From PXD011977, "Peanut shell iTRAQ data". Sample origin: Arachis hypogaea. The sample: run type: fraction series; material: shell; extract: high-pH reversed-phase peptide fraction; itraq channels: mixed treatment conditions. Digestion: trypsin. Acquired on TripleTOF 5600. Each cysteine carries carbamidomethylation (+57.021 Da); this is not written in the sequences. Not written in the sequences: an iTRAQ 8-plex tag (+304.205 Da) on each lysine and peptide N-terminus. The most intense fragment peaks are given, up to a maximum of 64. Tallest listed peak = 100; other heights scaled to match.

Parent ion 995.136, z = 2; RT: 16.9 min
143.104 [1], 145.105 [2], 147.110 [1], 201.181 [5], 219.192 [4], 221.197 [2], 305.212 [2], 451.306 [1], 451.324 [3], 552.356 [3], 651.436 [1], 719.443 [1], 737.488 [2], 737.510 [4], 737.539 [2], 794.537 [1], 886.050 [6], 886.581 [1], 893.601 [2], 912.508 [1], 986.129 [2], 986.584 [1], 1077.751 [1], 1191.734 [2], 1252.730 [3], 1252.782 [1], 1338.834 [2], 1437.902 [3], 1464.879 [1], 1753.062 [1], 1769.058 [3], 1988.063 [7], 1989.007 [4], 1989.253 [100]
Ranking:
* KGVAINFVTK - 90%
PTMs: only the fixed ones
Calculated mass: 1988.2551 Da
Matched intensity: 70%
Backbone bonds with an ion: 6 of 9
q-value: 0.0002
Order not shown by the fragments: A4-F7
Fragment annotation:
tag ion 305.212
y1 451.324
y2 552.356
y3 651.436
b8++ 719.443
b1 737.510
b2 794.537
b3 893.601
parent-H2O++ 986.129
b7 1338.834
b8 1437.902
parent 1989.253